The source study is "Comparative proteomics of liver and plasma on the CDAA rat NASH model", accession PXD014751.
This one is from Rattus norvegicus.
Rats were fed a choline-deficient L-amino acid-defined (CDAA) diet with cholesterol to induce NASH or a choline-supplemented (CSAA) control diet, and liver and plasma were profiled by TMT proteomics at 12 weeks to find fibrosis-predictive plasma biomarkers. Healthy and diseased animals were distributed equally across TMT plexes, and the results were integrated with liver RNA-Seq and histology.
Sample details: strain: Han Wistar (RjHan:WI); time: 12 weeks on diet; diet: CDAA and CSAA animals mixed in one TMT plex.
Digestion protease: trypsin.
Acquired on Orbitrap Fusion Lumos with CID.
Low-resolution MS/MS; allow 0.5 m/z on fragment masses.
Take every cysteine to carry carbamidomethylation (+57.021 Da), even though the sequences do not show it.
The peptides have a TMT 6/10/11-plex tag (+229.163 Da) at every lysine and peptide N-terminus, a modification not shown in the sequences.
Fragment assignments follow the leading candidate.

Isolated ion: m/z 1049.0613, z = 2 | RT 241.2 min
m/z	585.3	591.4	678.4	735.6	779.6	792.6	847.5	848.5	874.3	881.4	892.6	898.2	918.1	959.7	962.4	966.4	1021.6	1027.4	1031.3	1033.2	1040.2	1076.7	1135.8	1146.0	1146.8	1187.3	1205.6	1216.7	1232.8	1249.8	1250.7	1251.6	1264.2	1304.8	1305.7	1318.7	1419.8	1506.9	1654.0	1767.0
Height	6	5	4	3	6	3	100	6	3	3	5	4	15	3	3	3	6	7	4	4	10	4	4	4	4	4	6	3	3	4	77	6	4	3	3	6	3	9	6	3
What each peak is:
* 847.5 = y7
* 962.4 = y8 +D
* 1076.7 = y9 +N
* 1205.6 = y10 +E
* 1318.7 = y11 +L
* 1419.8 = y12 +T
* 1506.9 = y13 +S
* 1654.0 = y14 +F
* 1767.0 = y15 +I
* 591.4 = b3 +TIF
* 678.4 = b4 +S
* 779.6 = b5 +T
* 892.6 = b6 +L
* 1021.6 = b7 +E
* 1135.8 = b8 +N
* 1250.7 = b9 +D
* 918.1 = b14(2+)
* 1232.8 = b9-H2O
* 1040.2 = p-H2O(2+)
* 848.5 = y7 M+1
* 1251.6 = b9 M+1
Possible sequences: {"TIFSTLENDPLFARPF": 0.99}
Molecular formula: C96[13C]4H150N21[15N]O27
Explained intensity: 80%
Bonds covered: 10 of 15
Protein match: Peroxisomal acyl-coenzyme A oxidase 3 (Acox3, Q63448)
Residues whose order the peaks leave open: P10-R14, P15-F16